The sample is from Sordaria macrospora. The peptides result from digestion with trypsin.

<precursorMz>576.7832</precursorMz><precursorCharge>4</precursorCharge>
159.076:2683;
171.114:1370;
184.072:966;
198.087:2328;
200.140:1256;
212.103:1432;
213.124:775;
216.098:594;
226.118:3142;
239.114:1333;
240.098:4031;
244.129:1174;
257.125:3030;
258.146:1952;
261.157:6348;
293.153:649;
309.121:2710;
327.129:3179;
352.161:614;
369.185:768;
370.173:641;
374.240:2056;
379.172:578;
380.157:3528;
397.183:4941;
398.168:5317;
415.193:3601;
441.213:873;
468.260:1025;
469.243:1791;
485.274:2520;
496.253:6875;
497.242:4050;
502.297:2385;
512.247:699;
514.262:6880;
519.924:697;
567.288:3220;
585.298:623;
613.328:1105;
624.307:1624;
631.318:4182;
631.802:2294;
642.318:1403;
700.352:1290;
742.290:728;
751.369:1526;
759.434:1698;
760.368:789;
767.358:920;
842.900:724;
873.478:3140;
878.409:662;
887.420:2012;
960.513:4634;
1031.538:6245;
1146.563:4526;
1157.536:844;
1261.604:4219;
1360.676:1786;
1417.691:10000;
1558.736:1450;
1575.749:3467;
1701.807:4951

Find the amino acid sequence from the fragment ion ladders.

The precursor m/z of 576.7832 at charge 4+ translates to a neutral mass of 2303.104 Da.

The y-ion series, read from the C-terminus, with a start of 19.018 (water plus a proton):
y2 261.157: +242.139 = perhaps E + L/I, or K + N (order unknown)
y3 374.240: +113.083 = L/I
y4 502.297: +128.057 = Q
y6 759.434: +257.137 = perhaps E + K, or R + T (order unknown)
y7 873.478: +114.044 = N
y8 960.513: +87.035 = S
y9 1031.538: +71.025 = A
y10 1146.563: +115.025 = D
y11 1261.604: +115.041 = D
y12 1360.676: +99.072 = V
y13 1417.691: +57.015 = G
y15 1575.749: +158.058 = perhaps A + S, or G + T (order unknown)
Taking the last y ion from MH+ leaves 728.36 = residues not identified by this step

b series, N-terminal residue first, counted from a proton (1.007):
b2 257.125: +256.118 = possibly Q + Q
b4 415.193: +158.068 = perhaps A + S, or G + T (order unknown)
b5 514.262: +99.069 = V
b6 585.298: +71.036 = A
b7 642.318: +57.020 = G
b? 887.420: +245.102 = perhaps M + N (order unknown)

Joining the ladders at b 642.318 and y 1575.749: 87.05 = S

That gives [gap 256.118][gap 158.068]VAGS[gap 158.058]GVDDASN[gap 257.137]QL[gap 242.139]; these steps do not settle the rest. L is written for L/I.

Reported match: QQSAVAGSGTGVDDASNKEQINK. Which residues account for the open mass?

256.118 Da is QQ, whose residues add up to 256.117.
158.068 Da is SA, whose residues add up to 158.069.
158.058 Da is GT, whose residues add up to 158.069.
257.137 Da is KE, whose residues add up to 257.138.
242.139 Da is NK, whose residues add up to 242.138.
The whole peptide comes to 2303.099 Da, against 2303.104 measured.

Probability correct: 99%
Ions assigned: 1417.69 = y(13), 514.26 = b(5), 496.25 = b(5)-H2O, 261.16 = y(2), 1031.54 = y(9), 398.17 = b(4)-NH3, 1701.81 = y(17)-H2O, 397.18 = b(4)-H2O, 960.51 = y(8), 1146.56 = y(10), 1261.60 = y(11), 497.24 = b(5)-NH3, 240.10 = b(2)-NH3, 415.19 = b(4), 1575.75 = y(15), 567.29 = b(6)-H2O, 327.13 = b(3)-NH3, 873.48 = y(7), 257.13 = b(2), 159.08 = int SA, 485.27 = y(4)-NH3, 502.30 = y(4), 198.09 = int QS-H2O, 374.24 = y(3), 887.42 = b(10), 258.15 = int KE, 1360.68 = y(12), 759.43 = y(6), 624.31 = b(7)-H2O, 751.37 = y(14)-NH3^2, 1558.74 = y(15)-NH3, 642.32 = b(7), 171.11 = int AV, 239.11 = b(2)-H2O, 700.35 = y(13)-H2O^2, 244.13 = y(2)-NH3, 613.33 = y(5)-H2O, 585.30 = b(6), 216.10 = int QS